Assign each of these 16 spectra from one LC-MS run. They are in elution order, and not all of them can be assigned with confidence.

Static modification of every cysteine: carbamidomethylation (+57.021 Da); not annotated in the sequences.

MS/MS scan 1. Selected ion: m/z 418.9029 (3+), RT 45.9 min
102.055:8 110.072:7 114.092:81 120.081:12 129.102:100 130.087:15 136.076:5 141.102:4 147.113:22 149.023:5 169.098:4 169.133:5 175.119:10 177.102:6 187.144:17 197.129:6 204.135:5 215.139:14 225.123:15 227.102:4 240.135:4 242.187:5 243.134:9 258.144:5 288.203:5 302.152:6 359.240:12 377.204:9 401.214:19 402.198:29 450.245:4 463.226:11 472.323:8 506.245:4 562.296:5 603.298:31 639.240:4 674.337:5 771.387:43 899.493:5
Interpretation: (+42.01)-VTIKPAPETEK, probability 85%
Intensity explained: 69%
Fragment annotation:
mz,ion
129.102,y(1)-H2O+
114.092,a(1)+
771.387,y(7)+
603.298,y(5)+
147.113,y(1)+
130.087,y(1)-NH3+
225.123,b(2)-H2O+
215.139,a(2)+
243.134,b(2)+
377.204,y(3)+
102.055,immonium E
302.152,y(5)++
242.187,int. IK
258.144,y(2)-H2O+
674.337,y(6)+
227.102,int. PE
506.245,y(4)+
450.245,y(8)++
141.102,int. PA-CO
169.098,int. PA

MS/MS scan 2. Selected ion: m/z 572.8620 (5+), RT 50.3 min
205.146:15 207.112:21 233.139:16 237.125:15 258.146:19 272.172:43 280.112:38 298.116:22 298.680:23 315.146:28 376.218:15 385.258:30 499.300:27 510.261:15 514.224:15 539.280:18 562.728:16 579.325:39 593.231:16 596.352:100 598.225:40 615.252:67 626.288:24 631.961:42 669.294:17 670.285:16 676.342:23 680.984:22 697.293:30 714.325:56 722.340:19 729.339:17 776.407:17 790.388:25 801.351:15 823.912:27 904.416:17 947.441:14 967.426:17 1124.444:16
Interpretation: unknown

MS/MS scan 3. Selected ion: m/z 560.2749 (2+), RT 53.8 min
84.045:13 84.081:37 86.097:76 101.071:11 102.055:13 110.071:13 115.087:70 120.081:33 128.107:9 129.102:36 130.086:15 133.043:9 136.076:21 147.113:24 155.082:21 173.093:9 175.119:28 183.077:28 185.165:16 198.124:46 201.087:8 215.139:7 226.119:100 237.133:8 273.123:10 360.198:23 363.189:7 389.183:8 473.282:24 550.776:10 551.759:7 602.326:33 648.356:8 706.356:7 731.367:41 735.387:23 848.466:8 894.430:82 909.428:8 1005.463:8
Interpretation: (+26.02)-AQYEEIANR, probability 85%
Intensity explained: 56%
Fragment annotation:
mz,ion
226.119,b(2)+
894.430,y(7)+
86.097,immonium L/I
198.124,a(2)+
731.367,y(6)+
602.326,y(5)+
175.119,y(1)+
473.282,y(4)+
360.198,y(3)+
136.076,immonium Y
84.045,immonium E-H2O
102.055,immonium E
101.071,immonium Q
1005.463,y(8)-NH3+
389.183,b(3)+
551.759,precursor-NH3++

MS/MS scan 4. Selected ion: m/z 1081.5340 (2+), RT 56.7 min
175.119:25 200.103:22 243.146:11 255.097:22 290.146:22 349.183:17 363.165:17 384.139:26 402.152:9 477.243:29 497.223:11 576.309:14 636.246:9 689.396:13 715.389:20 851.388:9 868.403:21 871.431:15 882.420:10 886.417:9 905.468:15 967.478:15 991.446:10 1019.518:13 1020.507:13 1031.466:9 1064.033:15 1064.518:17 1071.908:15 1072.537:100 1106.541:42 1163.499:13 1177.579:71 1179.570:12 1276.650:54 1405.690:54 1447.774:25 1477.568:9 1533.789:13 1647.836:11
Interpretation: (+42.01)-TEELNKEVASNSELVQSSR, probability 85%
Intensity explained: 70%
Fragment annotation:
mz,ion
1072.537,precursor-H2O++
1177.579,y(11)+
1405.690,y(13)+
1276.650,y(12)+
1106.541,y(10)+
477.243,y(4)+
384.139,b(3)-H2O+
175.119,y(1)+
255.097,b(2)-H2O+
868.403,b(7)-H2O+
349.183,y(3)+
967.478,b(8)-H2O+
905.468,y(8)+
576.309,y(5)+
1019.518,y(9)+
1533.789,y(14)+
689.396,y(6)+
497.223,b(4)-H2O+
1647.836,y(15)+
243.146,int. NK
402.152,b(3)+
886.417,b(7)+

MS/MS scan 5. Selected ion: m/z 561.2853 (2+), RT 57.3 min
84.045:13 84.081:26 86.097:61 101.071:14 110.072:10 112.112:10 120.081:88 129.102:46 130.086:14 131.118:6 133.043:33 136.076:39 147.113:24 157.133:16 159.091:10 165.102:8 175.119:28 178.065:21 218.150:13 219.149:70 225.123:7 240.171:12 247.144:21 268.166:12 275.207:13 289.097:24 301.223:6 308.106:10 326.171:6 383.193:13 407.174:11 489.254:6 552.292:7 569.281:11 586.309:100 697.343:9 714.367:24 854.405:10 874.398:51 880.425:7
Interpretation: (+26.02)-IQDWYDKK, probability 75%
Fragment annotation:
mz,ion
86.097,immonium L/I
129.102,y(1)-H2O+
136.076,immonium Y
84.081,immonium K-NH3
147.113,y(1)+
101.071,immonium Q
130.086,y(1)-NH3+
84.045,immonium Q-NH3
275.207,y(2)+
383.193,b(3)+
240.171,a(2)+
268.166,b(2)+
112.112,a(1)+
159.091,immonium W
854.405,y(6)+

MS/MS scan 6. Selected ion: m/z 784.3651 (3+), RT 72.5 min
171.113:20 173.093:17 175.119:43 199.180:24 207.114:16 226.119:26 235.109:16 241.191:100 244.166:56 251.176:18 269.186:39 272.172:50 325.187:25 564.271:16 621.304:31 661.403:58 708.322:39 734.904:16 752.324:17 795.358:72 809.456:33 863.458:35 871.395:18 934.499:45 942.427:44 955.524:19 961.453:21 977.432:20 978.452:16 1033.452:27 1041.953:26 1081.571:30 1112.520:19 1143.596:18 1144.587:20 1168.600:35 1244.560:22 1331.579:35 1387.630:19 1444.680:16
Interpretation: (+42.01)-LLEGEDAHLSSSQFSSGSQSSR, probability 85%
Intensity explained: 48%
Fragment annotation:
mz,ion
241.191,a(2)+
795.358,y(8)+
942.427,y(9)+
175.119,y(1)+
708.322,y(7)+
269.186,b(2)+
1331.579,y(13)+
621.304,y(6)+
1033.452,y(20)-NH3++
1041.953,y(20)++
1244.560,y(12)+
977.432,y(19)++
251.176,b(2)-H2O+
1444.680,y(14)+
235.109,int. FS
564.271,y(5)+
207.114,int. FS-CO

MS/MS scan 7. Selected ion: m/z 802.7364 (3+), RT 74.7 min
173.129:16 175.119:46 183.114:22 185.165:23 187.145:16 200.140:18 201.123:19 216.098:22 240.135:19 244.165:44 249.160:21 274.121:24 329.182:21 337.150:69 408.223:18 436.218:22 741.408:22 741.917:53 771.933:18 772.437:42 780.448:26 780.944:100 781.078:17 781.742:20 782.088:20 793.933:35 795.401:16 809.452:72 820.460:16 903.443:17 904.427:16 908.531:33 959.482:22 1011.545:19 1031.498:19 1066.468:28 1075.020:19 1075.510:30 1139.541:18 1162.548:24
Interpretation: KQCASLQAAIADAEQRGEM(+15.99)ALK via the M+1 peak, probability 60%
Fragment annotation:
mz,ion
959.482,y(18)++
1075.020,y(20)++
240.135,b(2)-NH3+
795.401,y(15)++

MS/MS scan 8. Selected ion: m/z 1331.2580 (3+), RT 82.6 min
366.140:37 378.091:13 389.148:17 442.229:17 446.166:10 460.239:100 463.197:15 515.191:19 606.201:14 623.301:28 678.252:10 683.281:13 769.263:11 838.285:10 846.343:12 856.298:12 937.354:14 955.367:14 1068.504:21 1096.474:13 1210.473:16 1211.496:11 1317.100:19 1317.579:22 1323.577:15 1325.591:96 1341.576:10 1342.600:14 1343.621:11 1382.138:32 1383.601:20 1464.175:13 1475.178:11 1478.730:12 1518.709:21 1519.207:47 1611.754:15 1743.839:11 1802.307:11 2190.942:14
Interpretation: unknown

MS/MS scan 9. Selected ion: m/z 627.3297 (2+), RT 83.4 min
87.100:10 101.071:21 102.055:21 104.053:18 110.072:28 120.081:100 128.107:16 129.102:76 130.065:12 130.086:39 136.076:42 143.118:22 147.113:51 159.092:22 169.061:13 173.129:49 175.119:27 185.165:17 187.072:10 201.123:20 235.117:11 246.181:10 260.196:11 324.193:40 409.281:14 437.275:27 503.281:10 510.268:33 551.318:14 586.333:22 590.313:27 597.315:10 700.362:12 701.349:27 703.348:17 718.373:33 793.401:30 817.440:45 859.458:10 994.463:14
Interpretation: (+42.01)-FRIEDGFSLK, probability 35%
Fragment annotation:
mz,ion
120.081,immonium F
129.102,y(1)-H2O+
147.113,y(1)+
130.086,y(1)-NH3+
102.055,immonium E
703.348,b(5)+
551.318,y(5)+
994.463,b(8)+
260.196,y(2)+

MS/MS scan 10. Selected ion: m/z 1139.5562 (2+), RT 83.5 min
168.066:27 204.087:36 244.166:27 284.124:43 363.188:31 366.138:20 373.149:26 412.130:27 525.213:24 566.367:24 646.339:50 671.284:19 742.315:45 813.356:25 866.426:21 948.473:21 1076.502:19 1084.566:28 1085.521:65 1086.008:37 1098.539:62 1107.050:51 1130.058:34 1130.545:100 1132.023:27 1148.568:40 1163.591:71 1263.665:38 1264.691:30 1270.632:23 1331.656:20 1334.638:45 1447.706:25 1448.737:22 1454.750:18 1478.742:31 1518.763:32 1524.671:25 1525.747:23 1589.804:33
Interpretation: QCASLQAAIADAEQRGEM(+15.99)ALK via the M+1 peak, probability 90%
Intensity explained: 35%
Fragment annotation:
mz,ion
1130.545,precursor-NH3++
1107.050,precursor-CH4SO++
1334.638,y(12)+
742.315,b(7)-NH3+
1148.568,y(10)+
1130.058,precursor-H2O++
1589.804,y(15)+
1518.763,y(14)+
1447.706,y(13)+
813.356,b(8)-NH3+
1270.632,y(12)-CH4SO+
671.284,b(6)-NH3+

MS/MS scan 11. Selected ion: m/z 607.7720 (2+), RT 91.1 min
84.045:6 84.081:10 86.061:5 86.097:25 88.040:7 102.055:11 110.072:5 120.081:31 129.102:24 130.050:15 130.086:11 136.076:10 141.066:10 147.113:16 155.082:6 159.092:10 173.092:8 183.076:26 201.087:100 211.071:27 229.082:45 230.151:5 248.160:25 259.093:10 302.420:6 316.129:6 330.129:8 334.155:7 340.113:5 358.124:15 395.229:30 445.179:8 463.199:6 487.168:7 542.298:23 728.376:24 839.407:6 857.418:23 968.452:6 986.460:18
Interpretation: (+42.01)-DAEEWFFTK, probability 85%
Intensity explained: 83%
Fragment annotation:
mz,ion
201.087,a(2)+
229.082,b(2)+
120.081,immonium F
395.229,y(3)+
211.071,b(2)-H2O+
248.160,y(2)+
129.102,y(1)-H2O+
728.376,y(5)+
542.298,y(4)+
857.418,y(6)+
986.460,y(7)+
147.113,y(1)+
358.124,b(3)+
130.050,a(1)+
102.055,immonium E
130.086,y(1)-NH3+
159.092,immonium W
84.081,immonium K-NH3
259.093,int. EE
330.129,a(3)+
334.155,int. WF
88.040,immonium D
487.168,b(4)+
316.129,int. EW
84.045,immonium E-H2O
463.199,int. EWF
839.407,y(6)-H2O+
968.452,y(7)-H2O+
230.151,y(2)-H2O+
340.113,b(3)-H2O+

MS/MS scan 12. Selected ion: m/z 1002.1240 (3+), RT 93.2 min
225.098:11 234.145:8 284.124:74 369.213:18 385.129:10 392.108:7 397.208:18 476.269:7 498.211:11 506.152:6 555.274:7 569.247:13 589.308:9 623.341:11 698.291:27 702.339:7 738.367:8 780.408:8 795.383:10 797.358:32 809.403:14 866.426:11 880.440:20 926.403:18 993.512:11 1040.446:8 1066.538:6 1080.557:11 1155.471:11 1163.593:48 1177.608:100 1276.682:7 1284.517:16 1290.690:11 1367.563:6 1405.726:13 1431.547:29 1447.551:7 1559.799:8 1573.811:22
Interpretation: SHCIAEVENDEM(+15.99)PADLPSLAADFVE(+14.02)SK, probability 85%
Intensity explained: 80%
Fragment annotation:
mz,ion
1177.608,y(11)+
284.124,int. PAD
797.358,b(7)+
1431.547,b(12)+
698.291,b(6)+
1573.811,y(15)+
880.440,y(8)+
926.403,b(8)+
397.208,int. PADL
369.213,int. PSLA
1284.517,b(11)+
809.403,y(7)+
1405.726,y(13)+
569.247,b(5)+
498.211,b(4)+
1080.557,y(10)+
1155.471,b(10)+
1290.690,y(12)+
225.098,b(2)+
623.341,y(5)+
385.129,b(3)+
589.308,y(11)++
738.367,y(6)+
1040.446,b(9)+
234.145,y(2)+
555.274,int. PSLAAD
476.269,y(4)+
506.152,int. NDEM(+15.99)

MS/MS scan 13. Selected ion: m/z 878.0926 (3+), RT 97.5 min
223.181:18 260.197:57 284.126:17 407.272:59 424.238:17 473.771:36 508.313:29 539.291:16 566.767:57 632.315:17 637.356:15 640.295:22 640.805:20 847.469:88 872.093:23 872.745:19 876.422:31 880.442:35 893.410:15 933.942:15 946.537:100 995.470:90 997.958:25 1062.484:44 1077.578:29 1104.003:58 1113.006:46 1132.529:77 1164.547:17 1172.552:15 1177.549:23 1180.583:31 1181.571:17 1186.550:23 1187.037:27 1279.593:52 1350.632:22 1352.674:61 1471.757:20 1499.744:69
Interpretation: LVRPEVD(-18.01)VMCTAFHDNEETFLK, probability 45%; or LVRPE(-18.01)VDVMCTAFHDNEETFLK, probability 30%; or LVRPEVDVMCT(-18.01)AFHDNEETFLK, probability 5%
Same sequence; the site is what is uncertain.
Fragment annotation for the leading candidate:
mz,ion
995.470,y(8)+
1132.529,y(9)+
260.197,y(2)+
566.767,y(9)++
1279.593,y(10)+
880.442,y(7)+
508.313,y(4)+
1187.037,b(20)++
872.093,precursor-H2O+++
640.295,y(10)++
1350.632,y(11)+
1181.571,b(10)+
1164.547,b(10)-NH3+
637.356,y(5)+
933.942,b(16)++

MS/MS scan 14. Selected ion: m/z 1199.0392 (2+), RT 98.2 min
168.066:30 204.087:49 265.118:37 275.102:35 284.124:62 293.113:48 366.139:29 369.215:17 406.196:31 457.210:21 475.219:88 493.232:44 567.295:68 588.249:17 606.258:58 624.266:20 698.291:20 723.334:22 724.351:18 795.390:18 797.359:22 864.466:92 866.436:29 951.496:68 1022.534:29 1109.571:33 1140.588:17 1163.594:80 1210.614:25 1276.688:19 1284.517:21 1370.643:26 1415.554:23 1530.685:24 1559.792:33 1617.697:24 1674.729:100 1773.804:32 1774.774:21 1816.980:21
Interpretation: (+42.01)-SYLSMVGSCCTSASPTVCFLK, probability 90%
Intensity explained: 61%
Fragment annotation:
mz,ion
1674.729,y(15)+
864.466,y(7)+
475.219,b(4)-H2O+
567.295,y(4)+
951.496,y(8)+
606.258,b(5)-H2O+
293.113,b(2)+
493.232,b(4)+
265.118,a(2)+
275.102,b(2)-H2O+
1109.571,y(10)+
1773.804,y(16)+
406.196,b(3)+
1022.534,y(9)+
1370.643,y(12)+
1210.614,y(11)+
1617.697,y(14)+
1530.685,y(13)+
723.334,b(6)+
624.266,b(5)+

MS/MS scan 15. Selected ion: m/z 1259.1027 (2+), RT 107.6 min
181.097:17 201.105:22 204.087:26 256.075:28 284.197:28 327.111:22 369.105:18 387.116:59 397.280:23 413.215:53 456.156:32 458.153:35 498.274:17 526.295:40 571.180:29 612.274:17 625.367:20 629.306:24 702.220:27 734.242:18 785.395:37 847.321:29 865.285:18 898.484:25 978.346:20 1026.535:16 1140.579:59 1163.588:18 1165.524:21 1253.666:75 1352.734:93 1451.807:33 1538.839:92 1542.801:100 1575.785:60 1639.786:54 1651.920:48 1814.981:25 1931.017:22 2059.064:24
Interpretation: unknown

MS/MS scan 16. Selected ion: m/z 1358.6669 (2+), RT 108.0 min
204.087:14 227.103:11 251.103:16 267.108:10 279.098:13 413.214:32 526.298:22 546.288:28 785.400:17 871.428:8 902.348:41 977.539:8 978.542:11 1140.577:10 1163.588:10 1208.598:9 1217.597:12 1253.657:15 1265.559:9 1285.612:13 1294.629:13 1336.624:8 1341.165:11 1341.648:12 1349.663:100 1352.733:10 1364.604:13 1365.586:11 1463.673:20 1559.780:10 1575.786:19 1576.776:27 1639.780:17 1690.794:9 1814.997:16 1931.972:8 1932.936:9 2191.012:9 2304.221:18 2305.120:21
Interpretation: (+26.02)-RM(+15.99)PCAEDYLSVVLNQLCVLHEK, probability 35%
Fragment annotation:
mz,ion
1349.663,precursor-H2O++
902.348,b(7)+
413.214,y(3)+
1576.776,b(13)+
526.298,y(4)+
1463.673,b(12)+
785.400,y(6)+
1814.997,y(15)+
251.103,int. DY-CO
1253.657,y(10)+
1364.604,b(11)+
1285.612,b(21)++
279.098,int. DY
267.108,int. HE
1352.733,y(11)+
1140.577,y(9)+
2191.012,b(18)+
1690.794,b(14)+
1931.972,b(16)+

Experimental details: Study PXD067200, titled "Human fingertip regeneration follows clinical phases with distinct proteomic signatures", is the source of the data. Sample source (organism): Homo sapiens. Sample conditions: material: wound fluid; clinical group: fingertip amputation wound; treatment: silicone finger cap. Protease for the digest: trypsin. Instrument | Q Exactive HF.